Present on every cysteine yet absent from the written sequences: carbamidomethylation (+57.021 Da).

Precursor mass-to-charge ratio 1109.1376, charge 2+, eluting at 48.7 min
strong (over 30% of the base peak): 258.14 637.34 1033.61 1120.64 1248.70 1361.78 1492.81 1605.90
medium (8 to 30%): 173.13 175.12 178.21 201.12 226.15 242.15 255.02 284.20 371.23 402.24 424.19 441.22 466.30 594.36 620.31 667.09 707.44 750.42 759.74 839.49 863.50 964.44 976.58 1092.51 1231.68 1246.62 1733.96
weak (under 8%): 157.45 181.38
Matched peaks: 175.12 = y1 +R; 441.22 = y3 +HE; 637.34 = y5 +PV; 750.42 = y6 +I; 863.50 = y7 +L; 976.58 = y8 +I; 1033.61 = y9 +G; 1120.64 = y10 +S; 1248.70 = y11 +Q; 1361.78 = y12 +L; 1492.81 = y13 +M; 1605.90 = y14 +L; 1733.96 = y15 +Q; 201.12 = b2 +TV; 258.14 = b3 +G; 371.23 = b4 +L; 424.19 = y3-NH3; 620.31 = y5-NH3; 1231.68 = y11-NH3; 466.30 = b5-H2O; 594.36 = b6-H2O; 707.44 = b7-H2O; 173.13 = a2; 242.15 = internal LQ; 284.20 = internal GLL
Best match: TVGLLQLMLQSGILIPVHER
Probability: 0.99
Mods: none
Chemical formula: C100H173N27O27S
Calculated monoisotopic mass: 2216.2715 Da
Share of listed intensity explained: 84%
Backbone bonds with an ion: 16 of 19
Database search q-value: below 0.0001
Protein match: DNA mismatch repair protein MutS domain protein (Fjoh_2913, A5FFT2)
Residues: 354-373
Organism: Flavobacterium johnsoniae

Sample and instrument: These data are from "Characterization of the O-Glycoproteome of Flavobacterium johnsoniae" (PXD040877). Sample organism: Flavobacterium johnsoniae UW101. Recorded for this sample: strain: UW101; material: soluble fraction; extract: SDS-PAGE gel bands, trypsin digest. Enzymatic digestion was performed using trypsin. The mass spectrometer was Orbitrap Fusion Lumos.